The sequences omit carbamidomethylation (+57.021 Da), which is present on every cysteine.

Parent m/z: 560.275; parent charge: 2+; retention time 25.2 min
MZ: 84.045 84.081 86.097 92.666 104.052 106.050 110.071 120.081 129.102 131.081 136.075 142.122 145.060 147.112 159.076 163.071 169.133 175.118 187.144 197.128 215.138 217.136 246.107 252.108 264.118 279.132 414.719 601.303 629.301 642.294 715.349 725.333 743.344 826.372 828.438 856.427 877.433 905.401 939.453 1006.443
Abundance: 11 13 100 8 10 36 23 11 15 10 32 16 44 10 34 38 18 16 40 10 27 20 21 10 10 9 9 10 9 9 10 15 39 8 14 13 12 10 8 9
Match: LTYNHGGITGS - very strong, 99%
Chemical formula: C48H74N14O17
Matched intensity: 72%
Bond coverage: 6 of 10
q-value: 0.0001
Protein: IgGFc-binding protein (FCGBP, Q9Y6R7)
Residues: 276-286
Organism: Homo sapiens
Stretches of unproven order: L1-T2, Y3-H5
Peak labels:
ion	m/z
Imm-L/I	86.097
y1	106.050
Imm-H	110.071
int. TG-CO	131.081
Imm-Y	136.075
y2-H2O	145.060
int. TG	159.076
y2	163.071
a2	187.144
b2-H2O	197.128
b2	215.138
y3-H2O	246.107
int. NH	252.108
y3	264.118
a5	601.303
b5	629.301
a7	715.349
b7-H2O	725.333
b7	743.344
a8	828.438
b8	856.427
y9	905.401

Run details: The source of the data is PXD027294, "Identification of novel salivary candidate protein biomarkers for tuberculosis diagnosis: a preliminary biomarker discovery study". The sample was taken from Homo sapiens. enzyme=trypsin. Acquisition details: instrument Q Exactive, fragmentation HCD.